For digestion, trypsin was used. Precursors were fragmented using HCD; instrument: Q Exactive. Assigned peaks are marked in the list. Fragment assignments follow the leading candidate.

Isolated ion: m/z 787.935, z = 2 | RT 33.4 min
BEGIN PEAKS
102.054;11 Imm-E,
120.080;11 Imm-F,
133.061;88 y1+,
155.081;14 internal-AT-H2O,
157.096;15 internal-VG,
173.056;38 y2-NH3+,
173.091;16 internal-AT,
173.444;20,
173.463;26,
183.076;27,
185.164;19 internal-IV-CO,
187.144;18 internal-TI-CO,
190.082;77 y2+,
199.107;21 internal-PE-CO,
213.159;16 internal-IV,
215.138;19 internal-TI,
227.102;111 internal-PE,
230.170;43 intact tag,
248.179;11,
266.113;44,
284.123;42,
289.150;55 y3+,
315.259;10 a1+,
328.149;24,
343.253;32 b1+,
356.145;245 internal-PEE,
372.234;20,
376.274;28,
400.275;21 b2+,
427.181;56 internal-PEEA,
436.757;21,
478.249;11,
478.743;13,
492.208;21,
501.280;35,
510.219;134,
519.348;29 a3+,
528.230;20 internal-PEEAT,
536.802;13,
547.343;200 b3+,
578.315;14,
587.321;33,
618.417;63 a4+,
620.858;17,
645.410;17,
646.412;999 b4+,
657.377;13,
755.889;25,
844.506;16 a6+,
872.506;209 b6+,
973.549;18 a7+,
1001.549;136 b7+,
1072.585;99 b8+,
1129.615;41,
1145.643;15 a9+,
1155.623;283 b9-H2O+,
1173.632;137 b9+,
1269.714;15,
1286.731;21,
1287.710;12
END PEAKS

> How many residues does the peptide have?
The peptide has 13 residues.

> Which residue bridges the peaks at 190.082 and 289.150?
Gap: 99.068 | Match: valine (V) | Residue mass: 99.068

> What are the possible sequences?
[+229.1629]-IGFVPEEATIVGN (prob. 99%)

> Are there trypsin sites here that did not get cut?
It has none.

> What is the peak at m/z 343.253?
The ion b1+ gives the peak at m/z 343.253; it corresponds to the first residue (I), charge 1+.

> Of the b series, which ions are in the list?
b1, b2, b3, b4, b6, b7, b8 and b9.